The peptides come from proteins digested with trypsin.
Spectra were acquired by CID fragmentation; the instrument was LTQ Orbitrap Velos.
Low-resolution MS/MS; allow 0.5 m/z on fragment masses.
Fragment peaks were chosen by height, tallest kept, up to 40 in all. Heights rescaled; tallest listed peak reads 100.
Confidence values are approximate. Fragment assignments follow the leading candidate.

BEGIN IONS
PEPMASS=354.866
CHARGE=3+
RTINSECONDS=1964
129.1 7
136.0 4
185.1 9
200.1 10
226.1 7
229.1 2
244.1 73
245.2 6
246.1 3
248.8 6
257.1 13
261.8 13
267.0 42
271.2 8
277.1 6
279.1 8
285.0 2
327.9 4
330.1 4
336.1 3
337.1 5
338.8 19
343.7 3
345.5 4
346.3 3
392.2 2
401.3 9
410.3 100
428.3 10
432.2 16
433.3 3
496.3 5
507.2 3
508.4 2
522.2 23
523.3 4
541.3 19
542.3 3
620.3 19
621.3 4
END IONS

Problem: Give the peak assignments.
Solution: 244.1 [y2] | 522.2 [y4] | 261.8 [y4(2+)] | 432.2 [y7(2+)] | 496.3 [y8(2+)] | 200.1 [b2] | 428.3 [b4] | 541.3 [b5] | 271.2 [b5(2+)] | 410.3 [b7(2+)] | 129.1 [y1-18] | 401.3 [b7-18(2+)] | 136.0 [imm(Y)] | 523.3 [y4 isotope] | 542.3 [b5 isotope]

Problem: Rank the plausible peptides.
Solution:
  AKIDLYDPK (99%)

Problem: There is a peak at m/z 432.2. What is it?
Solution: The m/z 432.2 peak is y7(2+), meaning the last 7 residues (IDLYDPK), charge 2+.